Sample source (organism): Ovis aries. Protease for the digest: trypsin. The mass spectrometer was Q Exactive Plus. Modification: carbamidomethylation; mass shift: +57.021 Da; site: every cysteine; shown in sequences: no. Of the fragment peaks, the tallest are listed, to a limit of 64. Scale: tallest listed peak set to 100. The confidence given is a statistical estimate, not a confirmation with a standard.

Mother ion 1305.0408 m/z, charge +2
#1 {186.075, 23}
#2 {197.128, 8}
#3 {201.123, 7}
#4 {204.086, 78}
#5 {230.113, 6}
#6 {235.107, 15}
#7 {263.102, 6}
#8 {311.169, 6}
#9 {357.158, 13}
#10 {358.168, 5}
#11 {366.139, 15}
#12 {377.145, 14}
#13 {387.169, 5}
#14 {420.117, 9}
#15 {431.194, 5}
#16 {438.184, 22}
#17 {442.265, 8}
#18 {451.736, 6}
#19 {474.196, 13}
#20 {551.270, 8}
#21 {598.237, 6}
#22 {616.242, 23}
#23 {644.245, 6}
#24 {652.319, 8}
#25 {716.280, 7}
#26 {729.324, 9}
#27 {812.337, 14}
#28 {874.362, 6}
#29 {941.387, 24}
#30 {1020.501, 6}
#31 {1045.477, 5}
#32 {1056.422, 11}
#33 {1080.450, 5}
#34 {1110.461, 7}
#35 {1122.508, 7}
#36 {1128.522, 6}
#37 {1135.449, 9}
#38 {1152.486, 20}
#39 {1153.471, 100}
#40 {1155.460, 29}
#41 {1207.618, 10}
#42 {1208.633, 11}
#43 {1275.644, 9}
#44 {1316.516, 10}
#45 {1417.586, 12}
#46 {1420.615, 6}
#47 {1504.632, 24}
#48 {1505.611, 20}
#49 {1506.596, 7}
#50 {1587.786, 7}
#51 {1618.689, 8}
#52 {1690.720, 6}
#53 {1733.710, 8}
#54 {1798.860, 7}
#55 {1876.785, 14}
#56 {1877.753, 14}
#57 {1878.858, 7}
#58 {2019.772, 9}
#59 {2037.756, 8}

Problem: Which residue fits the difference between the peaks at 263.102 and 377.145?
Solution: Gap of 114.043 observed, consistent with residue mass 114.043 for asparagine (N).

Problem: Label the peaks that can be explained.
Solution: 438.18 [y3], 551.27 [y4], 652.32 [y5], 812.34 [y6], 941.39 [y7], 1056.42 [y8], 1153.47 [y9], 1316.52 [y10], 1417.59 [y11], 1504.63 [y12], 1876.79 [y16], 263.10 [b2], 377.15 [b3], 474.20 [b4], 1135.45 [y9-H2O], 2019.77 [y17-NH3], 716.28 [b6-NH3], 235.11 [a2], 197.13 [int PV], 201.12 [int LS], 311.17 [int NPV], 357.16 [int PVC], 420.12 [int CGSD], 616.24 [int PVCGSD]

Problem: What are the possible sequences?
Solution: DFNPVCGSDLSTYPN(+0.98)ECTLCMK (firm, 99%)

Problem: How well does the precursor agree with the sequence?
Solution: By calculation the m/z is 1305.0368, which means an error of +3.1 ppm.